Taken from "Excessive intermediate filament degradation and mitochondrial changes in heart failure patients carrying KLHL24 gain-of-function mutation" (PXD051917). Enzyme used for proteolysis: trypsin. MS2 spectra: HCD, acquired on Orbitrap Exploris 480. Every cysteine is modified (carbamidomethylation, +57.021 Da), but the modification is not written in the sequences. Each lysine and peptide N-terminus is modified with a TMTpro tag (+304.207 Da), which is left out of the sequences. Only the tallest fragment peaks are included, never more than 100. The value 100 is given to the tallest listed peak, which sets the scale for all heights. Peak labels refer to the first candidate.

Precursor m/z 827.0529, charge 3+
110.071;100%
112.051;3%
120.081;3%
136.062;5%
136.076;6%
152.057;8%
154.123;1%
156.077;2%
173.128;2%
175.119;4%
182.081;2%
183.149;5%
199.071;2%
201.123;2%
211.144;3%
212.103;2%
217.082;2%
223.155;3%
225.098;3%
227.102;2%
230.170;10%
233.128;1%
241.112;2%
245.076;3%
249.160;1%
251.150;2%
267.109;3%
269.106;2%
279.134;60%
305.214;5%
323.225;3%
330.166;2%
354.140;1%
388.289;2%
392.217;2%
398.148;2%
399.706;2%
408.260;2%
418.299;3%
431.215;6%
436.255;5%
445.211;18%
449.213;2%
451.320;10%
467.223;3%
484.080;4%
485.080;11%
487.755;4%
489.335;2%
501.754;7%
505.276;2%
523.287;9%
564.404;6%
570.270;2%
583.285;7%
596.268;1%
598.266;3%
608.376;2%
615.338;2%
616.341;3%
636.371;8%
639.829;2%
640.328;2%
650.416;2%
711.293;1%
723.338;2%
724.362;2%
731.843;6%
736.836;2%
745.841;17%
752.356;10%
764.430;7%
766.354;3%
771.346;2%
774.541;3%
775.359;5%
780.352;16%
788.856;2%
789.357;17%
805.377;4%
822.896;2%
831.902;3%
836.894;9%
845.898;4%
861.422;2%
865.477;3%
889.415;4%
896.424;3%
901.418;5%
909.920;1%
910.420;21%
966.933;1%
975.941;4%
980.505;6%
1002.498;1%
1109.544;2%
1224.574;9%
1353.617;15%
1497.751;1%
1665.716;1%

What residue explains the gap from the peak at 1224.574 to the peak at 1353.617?
The observed gap, 129.043, agrees with the residue mass of glutamate (E), 129.043.

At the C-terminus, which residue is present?
Tyrosine, written Y.

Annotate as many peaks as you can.
y1 +Y (182.08), y2 +P (279.13), y3 +L (392.22), y6 +EMH (789.36), b1 +M (436.26), b2 +S (523.29), b3 +L (636.37), b4 +Q (764.43), b5 +T (865.48), b6 +D (980.51), b7 +E (1109.54), b8 +D (1224.57), b9 +E (1353.62), b10^2 +H (745.84), b12^2 +SI (845.90), b13^2 +E (910.42), b14^2 +M (975.94), y6-H2O (771.35), b2-H2O (505.28), b10-H2O^2 (736.84), b11-H2O^2 (780.35), b12-H2O^2 (836.89), b13-H2O^2 (901.42), b14-H2O^2 (966.93), a1 (408.26), a3 (608.38), int SL-CO (173.13), int LP-CO (183.15), int TD-H2O (199.07), int SL (201.12), int LP (211.14), int TD (217.08), int HL-CO (223.16), int HS (225.10), int MH-CO (241.11), int DE (245.08), int HL (251.15), int EH (267.11), int MH (269.11), int SIE (330.17), int EHS (354.14), int EMH (398.15), int EHSI (467.22), imm(H) (110.07), imm(Y) (136.08), tag ion (305.21)

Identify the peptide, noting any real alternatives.
1. MSLQTDEDEHSIEMHLPY (0.99)

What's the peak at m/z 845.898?
m/z 845.898 is labelled b12^2, which refers to the first 12 residues (MSLQTDEDEHSI), charge 2+.

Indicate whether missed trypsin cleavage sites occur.
No, none.